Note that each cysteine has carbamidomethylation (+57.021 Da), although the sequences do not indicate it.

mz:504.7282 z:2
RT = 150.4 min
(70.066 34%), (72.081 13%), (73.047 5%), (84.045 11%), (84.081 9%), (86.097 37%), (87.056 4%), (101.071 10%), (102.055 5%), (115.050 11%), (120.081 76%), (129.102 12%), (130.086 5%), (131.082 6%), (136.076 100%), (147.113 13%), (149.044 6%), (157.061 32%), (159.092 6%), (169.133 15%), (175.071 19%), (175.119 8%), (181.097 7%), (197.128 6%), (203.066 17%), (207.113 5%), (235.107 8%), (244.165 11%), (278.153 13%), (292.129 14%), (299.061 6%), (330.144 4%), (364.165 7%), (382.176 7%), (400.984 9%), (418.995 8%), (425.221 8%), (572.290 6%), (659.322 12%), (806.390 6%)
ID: SDFSFFMK
Chance of being right: 99%
Other contenders: none close
Theoretical neutral mass: 1007.4423 Da
Precursor mass error: -0.4 ppm
Intensity explained: 35%
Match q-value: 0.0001
Measured neutral mass: 1007.442 Da
Order not fixed by the main ion series: S1-D2
Peak identities:
84.08 imm. K-17
120.08 imm. F
129.10 y1-18
130.09 y1-17
147.11 y1
175.07 a2
203.07 b2
278.15 y2
364.17 internal-FSF-18
382.18 internal-FSF
425.22 y3
572.29 y4
659.32 y5
806.39 y6

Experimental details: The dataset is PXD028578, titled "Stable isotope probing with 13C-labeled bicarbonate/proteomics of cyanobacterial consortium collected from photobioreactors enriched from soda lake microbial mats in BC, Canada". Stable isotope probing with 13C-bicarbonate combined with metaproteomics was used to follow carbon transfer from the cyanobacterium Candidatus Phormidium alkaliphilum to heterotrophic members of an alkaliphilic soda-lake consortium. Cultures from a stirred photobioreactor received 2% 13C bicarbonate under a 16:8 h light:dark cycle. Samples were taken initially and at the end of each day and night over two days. Digestion enzyme: trypsin. Which instrument and fragmentation? Q Exactive and HCD.